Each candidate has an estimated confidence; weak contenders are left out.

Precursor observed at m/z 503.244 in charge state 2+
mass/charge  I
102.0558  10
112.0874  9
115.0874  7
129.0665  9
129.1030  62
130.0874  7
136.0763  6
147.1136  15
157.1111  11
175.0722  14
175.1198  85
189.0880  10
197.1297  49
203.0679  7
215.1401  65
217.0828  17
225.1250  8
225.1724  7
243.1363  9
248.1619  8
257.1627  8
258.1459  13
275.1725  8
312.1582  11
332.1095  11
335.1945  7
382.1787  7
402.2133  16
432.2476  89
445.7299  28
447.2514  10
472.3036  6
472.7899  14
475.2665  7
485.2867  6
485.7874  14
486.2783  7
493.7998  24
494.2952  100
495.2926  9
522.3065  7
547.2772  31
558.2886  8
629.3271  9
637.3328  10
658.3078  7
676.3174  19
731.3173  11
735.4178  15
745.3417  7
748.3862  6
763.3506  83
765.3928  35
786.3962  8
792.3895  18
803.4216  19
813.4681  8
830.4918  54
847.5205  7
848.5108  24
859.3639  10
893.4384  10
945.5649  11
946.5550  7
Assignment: EISEDPSTK (prob. 0.99)
Mods: none
Molecular formula: C41H68N10O19
Matched intensity: 37%
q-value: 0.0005
Measured neutral mass: 1004.473 Da
Specificity: one end was not made by the enzyme
Residues whose order the peaks leave open: E1-I2
What each peak is:
102.0558	a1
129.1030	y1-H2O
130.0874	y1-NH3
147.1136	y1
215.1401	a2
225.1250	b2-H2O
243.1363	b2
248.1619	y2
312.1582	b3-H2O
332.1095	internal SED
335.1945	y3
382.1787	y7(2+)
432.2476	y4
547.2772	y5
658.3078	y6-H2O
676.3174	y6
745.3417	y7-H2O
763.3506	y7

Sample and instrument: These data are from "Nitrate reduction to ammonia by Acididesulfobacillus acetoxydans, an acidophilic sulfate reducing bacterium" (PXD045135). Sample organism: Acididesulfobacillus acetoxydans. Sample details: strain: DSM 29876; material: cells; medium: anoxic basal medium with glycerol and yeast extract; time: mid-exponential phase; treatment: sulfate as electron acceptor (20 mM sulfate). The protease used was trypsin. Instrument: Orbitrap Exploris 480 (fragmentation by HCD).